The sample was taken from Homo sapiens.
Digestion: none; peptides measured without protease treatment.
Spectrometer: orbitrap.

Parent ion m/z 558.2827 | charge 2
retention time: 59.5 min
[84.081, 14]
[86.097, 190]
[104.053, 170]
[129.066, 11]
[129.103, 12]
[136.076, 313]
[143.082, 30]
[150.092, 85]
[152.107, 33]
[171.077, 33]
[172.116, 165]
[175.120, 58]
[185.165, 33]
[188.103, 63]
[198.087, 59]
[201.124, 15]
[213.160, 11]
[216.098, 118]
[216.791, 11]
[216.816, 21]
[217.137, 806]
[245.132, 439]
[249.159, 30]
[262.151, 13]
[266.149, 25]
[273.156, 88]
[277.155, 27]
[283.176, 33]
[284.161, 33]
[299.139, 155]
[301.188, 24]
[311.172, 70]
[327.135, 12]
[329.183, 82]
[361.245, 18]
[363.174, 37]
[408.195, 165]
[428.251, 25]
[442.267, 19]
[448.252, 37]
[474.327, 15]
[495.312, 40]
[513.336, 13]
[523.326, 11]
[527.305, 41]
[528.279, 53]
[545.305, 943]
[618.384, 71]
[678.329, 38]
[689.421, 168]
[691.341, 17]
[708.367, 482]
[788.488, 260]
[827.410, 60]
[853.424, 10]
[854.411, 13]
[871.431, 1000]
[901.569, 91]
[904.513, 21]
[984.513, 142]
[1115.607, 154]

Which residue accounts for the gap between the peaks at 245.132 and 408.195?
The residue matching the gap of 163.063 is tyrosine (Y), residue mass 163.063.

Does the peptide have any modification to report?
None.

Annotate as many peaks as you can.
175.120 is y1 +R | 262.151 is y2 +S | 448.252 is y4 +SV | 545.305 is y5 +P | 273.156 is y5²⁺ | 708.367 is y6 +Y | 871.431 is y7 +Y | 984.513 is y8 +L | 245.132 is b2 +ML | 408.195 is b3 +Y | 854.411 is b7 | 528.279 is y5-NH3 | 691.341 is y6-NH3 | 853.424 is y7-H2O | 217.137 is a2 | 249.159 is int LY-CO | 266.149 is int PSV-H2O | 277.155 is int LY | 284.161 is int PSV | 299.139 is int YY-CO | 327.135 is int YY | 86.097 is imm L/I | 104.053 is imm M | 136.076 is imm Y

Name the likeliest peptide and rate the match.
MLYYPSVSR
Confidence in the match: 0.99

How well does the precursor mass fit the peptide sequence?
We calculate m/z 558.2813, so the error is +2.4 ppm.

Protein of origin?
G-protein coupled receptor 143 (GPR143, P51810), residues 175 to 183.

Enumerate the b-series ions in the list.
b2, b3 and b7.